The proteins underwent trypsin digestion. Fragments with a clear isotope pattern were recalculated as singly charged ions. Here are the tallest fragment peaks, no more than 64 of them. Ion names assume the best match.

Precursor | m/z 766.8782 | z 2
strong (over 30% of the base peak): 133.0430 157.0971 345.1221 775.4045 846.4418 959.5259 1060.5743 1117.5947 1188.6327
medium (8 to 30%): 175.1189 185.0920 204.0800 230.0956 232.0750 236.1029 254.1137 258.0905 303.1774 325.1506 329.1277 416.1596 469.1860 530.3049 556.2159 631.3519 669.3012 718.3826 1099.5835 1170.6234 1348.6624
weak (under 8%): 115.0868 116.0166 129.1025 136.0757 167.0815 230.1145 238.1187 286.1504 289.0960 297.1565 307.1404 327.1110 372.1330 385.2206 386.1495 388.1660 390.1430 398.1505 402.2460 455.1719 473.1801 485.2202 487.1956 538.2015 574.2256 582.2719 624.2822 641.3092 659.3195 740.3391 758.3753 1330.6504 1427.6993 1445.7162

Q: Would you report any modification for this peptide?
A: Yes. To be listed: carbamidomethylation on C3.

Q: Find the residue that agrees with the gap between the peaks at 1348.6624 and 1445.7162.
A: That is a gap of 97.0538, so it matches proline (P) (residue mass 97.0528).

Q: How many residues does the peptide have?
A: 17 residues long.

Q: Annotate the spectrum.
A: 175.12 y1 | 303.18 y3 | 402.25 y4 | 530.30 y6 | 631.35 y7 | 718.38 y8 | 775.40 y9 | 846.44 y10 | 959.53 y11 | 1060.57 y12 | 1117.59 y13 | 1188.63 y14 | 1348.66 y15 | 1445.72 y16 | 185.09 b2 | 345.12 b3 | 416.16 b4 | 473.18 b5 | 574.23 b6 | 286.15 y3-NH3 | 385.22 y4-NH3 | 1099.58 y13-H2O | 1170.62 y14-H2O | 1330.65 y15-H2O | 1427.70 y16-H2O | 167.08 b2-H2O | 327.11 b3-H2O | 398.15 b4-H2O | 455.17 b5-H2O | 556.22 b6-H2O | 669.30 b7-H2O | 740.34 b8-H2O | 157.10 a2 | 388.17 a4 | 204.08 internal C[+57.0215]A-CO | 230.10 internal PC[+57.0215]-CO | 230.11 internal AGT | 232.08 internal C[+57.0215]A | 258.09 internal PC[+57.0215] | 289.10 internal C[+57.0215]AG | 329.13 internal PC[+57.0215]A | 386.15 internal PC[+57.0215]AG | 390.14 internal C[+57.0215]AGT | 487.20 internal PC[+57.0215]AGT | 133.04 C(cam) immonium

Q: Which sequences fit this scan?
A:
1. SPC[+57.0215]AGTLAGSTGAVGAR	0.99